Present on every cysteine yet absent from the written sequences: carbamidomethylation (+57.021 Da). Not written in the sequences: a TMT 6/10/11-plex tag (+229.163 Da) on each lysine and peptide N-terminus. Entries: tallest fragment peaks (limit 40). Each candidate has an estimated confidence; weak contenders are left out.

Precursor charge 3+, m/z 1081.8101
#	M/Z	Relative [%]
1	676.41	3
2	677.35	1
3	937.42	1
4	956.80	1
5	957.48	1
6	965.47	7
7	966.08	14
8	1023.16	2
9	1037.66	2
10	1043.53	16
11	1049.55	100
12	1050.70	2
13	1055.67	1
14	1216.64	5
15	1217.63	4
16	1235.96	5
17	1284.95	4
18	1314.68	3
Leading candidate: TVMDGGLES(ph)DGPNMTENGLEDESRPQR
Chance of being right: 50%
Not ruled out: something unlisted 50%
Measured neutral mass: 3242.408 Da
Peak identities:
- 1049.55: prec-H3PO4+++
- 965.47: y17++
- 1216.64: b10-H3PO4
- 1235.96: y23-H3PO4++
- 1284.95: y23++
- 1217.63: b10-H3PO4 M+1
- 1314.68: b10
- 676.41: b4
- 677.35: b4 M+1

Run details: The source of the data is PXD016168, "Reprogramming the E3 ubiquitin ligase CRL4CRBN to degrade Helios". The specimen is from Homo sapiens. The sample: run type: fraction series; strain: Jurkat; material: cells; health: T-cell acute lymphoblastic leukemia cell line; time: 4 hours; tmt channels: vehicle (DMSO) x3, ALV1 1 µM, ALV2 1 µM; fraction: 21. The peptides come from proteins digested with trypsin. Note that the data were acquired on Orbitrap Fusion Lumos with CID fragmentation. The fragment scans are low resolution (about ±0.5 m/z).